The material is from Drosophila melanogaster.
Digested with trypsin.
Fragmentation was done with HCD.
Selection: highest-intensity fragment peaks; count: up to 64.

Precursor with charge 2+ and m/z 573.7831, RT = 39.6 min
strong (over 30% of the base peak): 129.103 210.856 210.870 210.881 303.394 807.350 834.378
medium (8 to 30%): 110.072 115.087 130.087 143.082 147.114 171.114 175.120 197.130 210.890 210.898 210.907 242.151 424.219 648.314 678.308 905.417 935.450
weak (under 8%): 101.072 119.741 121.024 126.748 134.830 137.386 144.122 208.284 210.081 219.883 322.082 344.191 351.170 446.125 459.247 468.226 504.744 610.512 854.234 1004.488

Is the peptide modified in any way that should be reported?
None to report.

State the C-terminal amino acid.
K, that is, lysine.

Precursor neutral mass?
1145.552 Da, which is the difference m/z − 1.00728 multiplied by 2.

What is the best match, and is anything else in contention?
AAVAGEHSGGYK
Probability correct: 99%

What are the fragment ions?
Imm-H = 110.072, a2 = 115.087, y1-H2O = 129.103, y1-NH3 = 130.087, b2 = 143.082, y1 = 147.114, b3 = 242.151, y4 = 424.219, y6 = 648.314, y8 = 834.378, y9 = 905.417, y10 = 1004.488

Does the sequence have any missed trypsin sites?
Zero missed sites.

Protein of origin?
Levy, isoform A (levy, Q9W1N3), residues 25 to 36.

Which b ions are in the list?
b2 and b3.

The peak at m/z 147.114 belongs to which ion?
The ion observed at m/z 147.114 is y1. It represents the last residue (K), charge 1+.